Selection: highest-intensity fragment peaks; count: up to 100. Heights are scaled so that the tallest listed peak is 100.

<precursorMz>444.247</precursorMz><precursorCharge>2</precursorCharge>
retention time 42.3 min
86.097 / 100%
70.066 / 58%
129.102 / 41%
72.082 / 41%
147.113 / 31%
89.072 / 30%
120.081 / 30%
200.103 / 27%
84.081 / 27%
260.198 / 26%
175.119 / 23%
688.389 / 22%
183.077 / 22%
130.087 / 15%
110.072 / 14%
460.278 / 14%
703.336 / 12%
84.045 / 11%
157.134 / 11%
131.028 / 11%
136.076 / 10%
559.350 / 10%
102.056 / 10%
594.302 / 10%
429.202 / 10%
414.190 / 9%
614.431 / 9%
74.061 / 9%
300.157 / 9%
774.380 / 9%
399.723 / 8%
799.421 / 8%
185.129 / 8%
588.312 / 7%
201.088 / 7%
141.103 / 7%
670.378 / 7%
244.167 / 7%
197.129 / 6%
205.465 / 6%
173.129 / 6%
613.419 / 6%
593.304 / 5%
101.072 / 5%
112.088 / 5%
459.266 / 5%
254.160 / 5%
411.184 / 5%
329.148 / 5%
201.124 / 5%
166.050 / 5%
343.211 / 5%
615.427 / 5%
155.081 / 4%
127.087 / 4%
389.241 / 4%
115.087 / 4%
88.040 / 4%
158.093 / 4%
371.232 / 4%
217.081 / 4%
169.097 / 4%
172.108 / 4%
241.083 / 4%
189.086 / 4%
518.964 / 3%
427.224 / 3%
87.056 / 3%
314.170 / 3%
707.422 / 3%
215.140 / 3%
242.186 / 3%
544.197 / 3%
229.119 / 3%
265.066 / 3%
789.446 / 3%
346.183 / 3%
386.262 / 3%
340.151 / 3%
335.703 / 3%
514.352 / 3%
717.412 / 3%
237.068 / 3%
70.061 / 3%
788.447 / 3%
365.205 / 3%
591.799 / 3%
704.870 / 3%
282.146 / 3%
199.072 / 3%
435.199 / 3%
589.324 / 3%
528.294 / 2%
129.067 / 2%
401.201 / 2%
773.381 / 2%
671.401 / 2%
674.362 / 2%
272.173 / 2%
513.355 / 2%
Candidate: AQEVAELK
Est. probability: 99%
Monoisotopic mass: 886.4760 Da | Cleavages seen: 6 of 7 | Order not fixed by the main ion series: A1-Q2
Fragment matches: {"147.11": "y1", "260.20": "y2", "389.24": "y3", "460.28": "y4", "559.35": "y5", "688.39": "y6", "200.10": "b2", "329.15": "b3", "129.10": "y1-H2O", "130.09": "y1-NH3", "242.19": "y2-H2O", "371.23": "y3-H2O", "670.38": "y6-H2O", "799.42": "y7-NH3", "399.72": "y7-H2O 2+", "183.08": "b2-NH3", "411.18": "b4-NH3", "172.11": "a2", "282.15": "int(EVA-H2O)", "300.16": "int(EVA)", "314.17": "int(AEL)", "429.20": "int(EVAE)", "72.08": "imm. V", "84.05": "imm. E-H2O", "84.08": "imm. K-NH3", "86.10": "imm. L/I", "101.07": "imm. Q", "102.06": "imm. E"}

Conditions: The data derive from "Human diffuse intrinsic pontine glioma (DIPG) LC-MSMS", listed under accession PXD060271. Material from Homo sapiens was analysed. Recorded for this sample: material: cells; extract: anti-Flag immunoprecipitation. Digested with trypsin. For these measurements the instrument was Q Exactive HF and fragmentation was done by HCD.